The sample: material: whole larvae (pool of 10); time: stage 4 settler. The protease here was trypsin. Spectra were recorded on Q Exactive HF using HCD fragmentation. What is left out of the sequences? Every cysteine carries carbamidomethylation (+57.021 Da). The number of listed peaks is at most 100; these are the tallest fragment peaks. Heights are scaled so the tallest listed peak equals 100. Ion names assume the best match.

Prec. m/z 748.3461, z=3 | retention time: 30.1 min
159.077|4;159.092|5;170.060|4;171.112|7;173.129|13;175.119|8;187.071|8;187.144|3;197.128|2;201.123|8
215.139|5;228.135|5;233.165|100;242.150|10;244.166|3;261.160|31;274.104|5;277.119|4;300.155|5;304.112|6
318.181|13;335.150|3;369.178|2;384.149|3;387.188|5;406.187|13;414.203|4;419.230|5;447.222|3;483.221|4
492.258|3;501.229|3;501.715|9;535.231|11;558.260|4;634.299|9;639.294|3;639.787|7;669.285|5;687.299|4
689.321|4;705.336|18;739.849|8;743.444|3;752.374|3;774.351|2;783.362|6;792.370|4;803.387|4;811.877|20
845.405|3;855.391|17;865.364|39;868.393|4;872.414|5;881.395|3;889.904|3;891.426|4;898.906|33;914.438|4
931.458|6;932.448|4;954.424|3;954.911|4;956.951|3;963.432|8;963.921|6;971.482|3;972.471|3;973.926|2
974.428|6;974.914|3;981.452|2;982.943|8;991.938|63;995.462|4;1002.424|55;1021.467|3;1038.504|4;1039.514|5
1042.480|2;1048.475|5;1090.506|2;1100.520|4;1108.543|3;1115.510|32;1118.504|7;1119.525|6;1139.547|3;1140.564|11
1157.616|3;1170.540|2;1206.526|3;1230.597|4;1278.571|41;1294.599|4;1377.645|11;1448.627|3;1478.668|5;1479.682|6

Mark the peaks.
175.119 (y1); 335.150 (y2); 406.187 (y3); 535.231 (y4); 634.299 (y5); 705.336 (y6); 865.364 (y7); 1002.424 (y8); 501.715 (y8++); 1115.510 (y9); 558.260 (y9++); 1278.571 (y10); 639.787 (y10++); 1377.645 (y11); 689.321 (y11++); 739.849 (y12++); 783.362 (y13++); 811.877 (y14++); 855.391 (y15++); 898.906 (y16++); 963.432 (y17++); 991.938 (y18++); 1048.475 (y19++); 261.160 (b2); 318.181 (b3); 447.222 (b4); 774.351 (y13-H2O++); 889.904 (y16-H2O++); 954.424 (y17-H2O++); 954.911 (y17-NH3++); 982.943 (y18-H2O++); 233.165 (a2); 419.230 (a4); 159.077 (GE-CO internal); 171.112 (LG internal); 173.129 (TV-CO internal); 187.071 (GE internal); 201.123 (TV internal); 274.104 (GES internal); 300.155 (LGE internal); 304.112 (ESS internal); 387.188 (LGES internal)

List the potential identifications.
FLGESSGSTVYLHCAVEACR 99%